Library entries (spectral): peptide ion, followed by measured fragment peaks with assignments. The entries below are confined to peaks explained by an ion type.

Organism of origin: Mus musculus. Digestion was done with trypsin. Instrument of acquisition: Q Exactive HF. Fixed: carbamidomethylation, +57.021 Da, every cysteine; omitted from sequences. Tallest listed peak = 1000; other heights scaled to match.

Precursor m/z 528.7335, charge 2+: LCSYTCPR
-----
112.087   25 <imm R-NH3>
133.043   28 <imm C(cam)>
136.076   379 <imm Y>
157.109   36 <y1-H2O>
158.092   37 <y1-NH3>
175.120   291 <y1>
246.127   28 <a2>
255.146   202 <y2-NH3>
272.172   1000 <y2>
415.177   29 <y3-NH3>
533.251   68 <y4>
696.312   143 <y5>
783.346   460 <y6>
-----
Estimated confidence: confident

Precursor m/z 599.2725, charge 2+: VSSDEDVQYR
-----
101.072   68 <imm Q>
102.056   99 <imm E>
136.077   74 <imm Y>
157.061   125 <int(SS-H2O)>
158.093   70 <y1-NH3>
159.113   515 <a2>
169.098   113 <b2-H2O>
175.072   91 <int(SS)>
175.119   344 <y1>
187.109   289 <b2>
203.067   96 <int(SD)>
217.082   70 <int(DE-CO)>
245.077   144 <int(DE)>
256.129   131 <b3-H2O>
338.181   241 <y2>
466.240   272 <y3>
565.309   1000 <y4>
680.331   595 <y5>
809.381   817 <y6>
924.404   173 <y7>
1011.438   789 <y8>
1098.462   450 <y9>
-----
Estimated confidence: confident

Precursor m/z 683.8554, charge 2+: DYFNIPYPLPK
-----
120.081   802 <imm F>
129.102   204 <y1-H2O>
130.087   74 <y1-NH3>
136.076   377 <imm Y>
147.113   123 <y1>
183.149   190 <int(IP-CO)>
200.140   91 <int(NI-CO)>
211.145   148 <int(IP)>
226.154   154 <y2-H2O>
228.134   72 <int(NI)>
244.166   932 <y2>
251.103   1000 <a2>
262.119   376 <int(FN)>
279.098   406 <b2>
357.248   32 <y3>
358.176   261 <int(PYP)>
426.168   140 <b3>
454.303   592 <y4>
471.260   183 <int(IPYP)>
617.365   75 <y5>
714.419   589 <y6>
-----
Estimated confidence: confident

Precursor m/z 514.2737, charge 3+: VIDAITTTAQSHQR
-----
101.071   92 <imm Q>
110.071   108 <imm H>
145.097   106 <int(TA-CO)>
159.076   187 <int(DA-CO)>
173.092   91 <int(TA)>
175.120   297 <y1>
185.092   128 <int(TT-H2O)>
185.165   1000 <a2>
187.071   198 <int(DA)>
187.144   85 <int(IT-CO)>
197.128   55 <int(IT-H2O)>
201.124   84 <int(ID-CO)>
203.102   33 <int(TT)>
213.160   159 <b2>
215.140   109 <int(IT)>
229.119   165 <int(ID)>
300.154   162 <int(IDA)>
303.178   122 <y2>
328.186   59 <b3>
399.222   38 <b4>
401.205   43 <int(DAIT)>
414.209   55 <y7^2>
440.235   128 <y3>
527.266   376 <y4>
637.316   44 <y5-H2O>
638.305   42 <y5-NH3>
655.327   352 <y5>
709.340   47 <y6-NH3>
726.366   511 <y6>
827.416   593 <y7>
928.457   590 <y8>
1029.507   799 <y9>
-----
Estimated confidence: confident